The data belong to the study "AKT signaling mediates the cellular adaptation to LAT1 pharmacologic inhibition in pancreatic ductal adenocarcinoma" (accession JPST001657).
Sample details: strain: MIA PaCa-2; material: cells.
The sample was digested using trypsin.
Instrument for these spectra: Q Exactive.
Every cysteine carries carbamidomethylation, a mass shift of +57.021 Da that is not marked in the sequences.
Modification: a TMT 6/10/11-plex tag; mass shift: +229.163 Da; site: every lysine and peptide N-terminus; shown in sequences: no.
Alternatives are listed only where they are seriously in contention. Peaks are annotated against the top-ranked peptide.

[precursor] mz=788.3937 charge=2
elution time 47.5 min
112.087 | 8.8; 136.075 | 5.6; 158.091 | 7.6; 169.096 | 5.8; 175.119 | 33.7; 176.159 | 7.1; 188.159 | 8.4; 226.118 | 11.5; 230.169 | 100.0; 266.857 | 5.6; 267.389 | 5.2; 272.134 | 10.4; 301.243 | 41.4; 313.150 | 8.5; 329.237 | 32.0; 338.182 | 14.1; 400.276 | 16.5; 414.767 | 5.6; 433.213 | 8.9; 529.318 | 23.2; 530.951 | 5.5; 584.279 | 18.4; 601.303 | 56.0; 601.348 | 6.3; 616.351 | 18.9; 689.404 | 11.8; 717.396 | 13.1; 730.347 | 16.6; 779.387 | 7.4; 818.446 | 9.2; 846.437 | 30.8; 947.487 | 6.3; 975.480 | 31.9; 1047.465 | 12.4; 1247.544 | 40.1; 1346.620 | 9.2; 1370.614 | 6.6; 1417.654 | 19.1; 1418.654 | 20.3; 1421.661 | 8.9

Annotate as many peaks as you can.
175.119 = y1 +R, 433.213 = y4 +GSN, 601.303 = y6 +PA, 730.347 = y7 +E, 1047.465 = y10 +STE, 1247.544 = y12 +AE, 329.237 = b1 +V, 400.276 = b2 +A, 529.318 = b3 +E, 616.351 = b4 +S, 717.396 = b5 +T, 846.437 = b6 +E, 975.480 = b7 +E, 158.091 = y1-NH3, 272.134 = y2-NH3, 584.279 = y6-NH3, 301.243 = a1, 689.404 = a5, 818.446 = a6, 947.487 = a7, 779.387 = precursor-H2O++, 169.096 = internal-PA, 226.118 = internal-PAG, 313.150 = internal-PAGS, 112.087 = R-NH3 immonium, 230.169 = tag ion

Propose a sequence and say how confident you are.
VAESTEEPAGSNR (99%)

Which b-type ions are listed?
b1, b2, b3, b4, b5, b6 and b7.

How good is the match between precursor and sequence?
The mass error is -0.7 ppm, as the calculated m/z is 788.3942.

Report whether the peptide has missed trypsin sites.
Missed sites: 0.